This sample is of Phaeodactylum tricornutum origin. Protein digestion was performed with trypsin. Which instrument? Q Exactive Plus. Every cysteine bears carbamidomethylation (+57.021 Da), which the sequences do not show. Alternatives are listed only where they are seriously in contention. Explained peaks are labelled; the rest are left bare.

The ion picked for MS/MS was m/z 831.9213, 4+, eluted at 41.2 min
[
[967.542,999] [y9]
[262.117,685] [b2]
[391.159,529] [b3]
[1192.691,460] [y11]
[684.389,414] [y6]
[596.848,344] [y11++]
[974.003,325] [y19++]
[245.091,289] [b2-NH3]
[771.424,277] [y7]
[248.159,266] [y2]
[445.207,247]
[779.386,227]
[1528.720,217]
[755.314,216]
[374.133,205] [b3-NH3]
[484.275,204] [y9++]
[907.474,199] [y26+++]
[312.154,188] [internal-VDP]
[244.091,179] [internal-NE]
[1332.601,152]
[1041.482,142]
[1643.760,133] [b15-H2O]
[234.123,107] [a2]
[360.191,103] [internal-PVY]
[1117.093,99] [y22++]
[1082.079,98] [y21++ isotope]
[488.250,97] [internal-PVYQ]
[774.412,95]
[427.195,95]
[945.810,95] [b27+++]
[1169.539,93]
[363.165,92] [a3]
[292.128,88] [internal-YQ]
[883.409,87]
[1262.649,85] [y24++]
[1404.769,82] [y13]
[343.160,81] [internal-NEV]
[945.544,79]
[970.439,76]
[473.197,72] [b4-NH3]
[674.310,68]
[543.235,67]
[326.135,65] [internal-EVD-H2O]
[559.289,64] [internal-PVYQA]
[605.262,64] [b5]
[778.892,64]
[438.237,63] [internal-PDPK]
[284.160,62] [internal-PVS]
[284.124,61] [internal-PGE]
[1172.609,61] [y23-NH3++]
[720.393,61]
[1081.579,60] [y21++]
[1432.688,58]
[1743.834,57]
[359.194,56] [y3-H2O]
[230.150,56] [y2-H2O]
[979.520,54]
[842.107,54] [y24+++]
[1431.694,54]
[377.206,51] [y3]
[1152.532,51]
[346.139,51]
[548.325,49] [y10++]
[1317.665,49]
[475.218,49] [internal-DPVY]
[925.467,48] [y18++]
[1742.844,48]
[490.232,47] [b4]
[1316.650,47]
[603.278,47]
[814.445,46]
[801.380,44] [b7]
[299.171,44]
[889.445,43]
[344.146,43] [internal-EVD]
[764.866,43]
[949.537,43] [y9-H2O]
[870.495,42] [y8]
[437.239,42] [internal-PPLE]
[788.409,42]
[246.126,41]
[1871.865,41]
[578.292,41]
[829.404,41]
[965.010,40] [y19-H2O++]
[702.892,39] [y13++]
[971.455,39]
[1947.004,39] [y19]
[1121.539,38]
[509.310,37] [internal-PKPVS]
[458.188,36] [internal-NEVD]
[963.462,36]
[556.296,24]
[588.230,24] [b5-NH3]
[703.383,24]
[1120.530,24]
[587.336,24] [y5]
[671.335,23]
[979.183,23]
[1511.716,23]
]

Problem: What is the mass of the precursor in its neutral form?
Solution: In daltons, 3323.656, from (m/z − 1.00728) × 4.

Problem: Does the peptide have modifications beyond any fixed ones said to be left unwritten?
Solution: No, none.

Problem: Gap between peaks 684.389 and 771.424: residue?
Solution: For a gap of 87.035, the match is serine (S), with residue mass 87.032.

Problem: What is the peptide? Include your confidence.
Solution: FNEVDPVYQASKPGETASPDPKPVSPPLETK
Match confidence: high, 99%

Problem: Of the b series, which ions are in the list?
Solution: b2, b3, b4, b5, b7 and b27.

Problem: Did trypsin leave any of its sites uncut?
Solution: No missed sites.

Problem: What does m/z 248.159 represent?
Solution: m/z 248.159 is due to y2, that is, the last 2 residues (TK), charge 1+.